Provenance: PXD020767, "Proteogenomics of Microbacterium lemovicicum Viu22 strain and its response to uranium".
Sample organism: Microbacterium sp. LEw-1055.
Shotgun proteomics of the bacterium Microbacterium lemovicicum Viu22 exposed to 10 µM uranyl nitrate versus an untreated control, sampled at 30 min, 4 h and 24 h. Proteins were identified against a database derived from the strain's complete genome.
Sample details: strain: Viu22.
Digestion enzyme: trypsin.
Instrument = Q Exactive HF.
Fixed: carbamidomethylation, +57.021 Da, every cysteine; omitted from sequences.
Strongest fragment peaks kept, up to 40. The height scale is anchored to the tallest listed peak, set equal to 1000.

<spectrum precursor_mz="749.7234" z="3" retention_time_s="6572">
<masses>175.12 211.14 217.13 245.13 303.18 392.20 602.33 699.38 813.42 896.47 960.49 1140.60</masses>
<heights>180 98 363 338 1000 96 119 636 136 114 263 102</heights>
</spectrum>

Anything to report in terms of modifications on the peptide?
None to report.

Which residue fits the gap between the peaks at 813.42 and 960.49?
Taking the difference yields 147.07, in agreement with phenylalanine (F), residue mass 147.07.

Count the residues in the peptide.
19 residues long.

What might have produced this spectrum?
- LPDDRISVPFFFNPALDQR (0.99)

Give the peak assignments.
175.12 is y1, 303.18 is y2, 699.38 is y6, 813.42 is y7, 960.49 is y8, 211.14 is b2, 1140.60 is b10, 217.13 is int(PF-CO), 245.13 is int(PF), 392.20 is int(PFF)

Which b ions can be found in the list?
b2 and b10.

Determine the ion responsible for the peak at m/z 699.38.
m/z 699.38 is assigned as y6, that is, the last 6 residues (PALDQR), charge 1+.

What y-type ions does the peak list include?
y1, y2, y6, y7 and y8.